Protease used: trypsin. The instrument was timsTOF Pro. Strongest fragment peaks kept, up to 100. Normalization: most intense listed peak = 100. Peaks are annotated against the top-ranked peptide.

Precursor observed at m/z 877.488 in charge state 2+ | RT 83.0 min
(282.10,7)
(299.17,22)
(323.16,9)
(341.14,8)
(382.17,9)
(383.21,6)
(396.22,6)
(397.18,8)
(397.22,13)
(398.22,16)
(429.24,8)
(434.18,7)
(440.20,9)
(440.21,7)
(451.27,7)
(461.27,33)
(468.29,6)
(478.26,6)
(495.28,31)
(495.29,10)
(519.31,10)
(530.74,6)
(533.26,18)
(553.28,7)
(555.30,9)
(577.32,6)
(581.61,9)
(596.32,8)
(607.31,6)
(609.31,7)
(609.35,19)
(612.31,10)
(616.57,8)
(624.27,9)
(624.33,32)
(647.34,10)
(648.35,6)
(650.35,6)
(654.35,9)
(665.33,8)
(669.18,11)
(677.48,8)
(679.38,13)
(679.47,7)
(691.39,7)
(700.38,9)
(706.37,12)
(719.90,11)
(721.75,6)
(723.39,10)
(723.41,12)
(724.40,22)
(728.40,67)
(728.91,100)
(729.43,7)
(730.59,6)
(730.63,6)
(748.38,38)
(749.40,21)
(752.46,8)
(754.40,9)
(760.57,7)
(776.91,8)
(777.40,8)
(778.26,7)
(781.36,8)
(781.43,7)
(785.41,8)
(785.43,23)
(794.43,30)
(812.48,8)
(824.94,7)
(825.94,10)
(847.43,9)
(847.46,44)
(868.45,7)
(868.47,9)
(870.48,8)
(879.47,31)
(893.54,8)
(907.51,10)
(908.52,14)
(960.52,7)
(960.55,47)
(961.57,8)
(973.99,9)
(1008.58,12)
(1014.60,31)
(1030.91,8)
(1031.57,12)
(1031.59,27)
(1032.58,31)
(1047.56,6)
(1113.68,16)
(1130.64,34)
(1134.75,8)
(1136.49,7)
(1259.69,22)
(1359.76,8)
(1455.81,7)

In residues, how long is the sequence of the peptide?
A total of 16 residues.

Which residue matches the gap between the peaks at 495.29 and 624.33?
That is a gap of 129.04, so it matches glutamate (E) (residue mass 129.04).

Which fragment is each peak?
y4 = 461.27, y5 = 647.34, y6 = 748.38, y7 = 847.46, y8 = 960.55, y9 = 1031.59, y10 = 1130.64, y11 = 1259.69, y13 = 1455.81, y13^2 = 728.40, y14^2 = 785.43, b3 = 299.17, b4 = 396.22, b5 = 495.29, b6 = 624.33, b7 = 723.41, b8 = 794.43, b9 = 907.51, y13-NH3^2 = 719.90, y14-NH3^2 = 776.91, b5-NH3 = 478.26, b6-NH3 = 607.31, b7-NH3 = 706.37, b8-NH3 = 777.40, p-H2O^2 = 868.47, int(NPVE) = 440.21, int(PVEVAL) = 609.35, y13^2 iso1 = 728.91, y9 iso1 = 1032.58

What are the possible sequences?
ALNPVEVALVTWQSVK - confident, 99%

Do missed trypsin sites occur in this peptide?
No site was missed.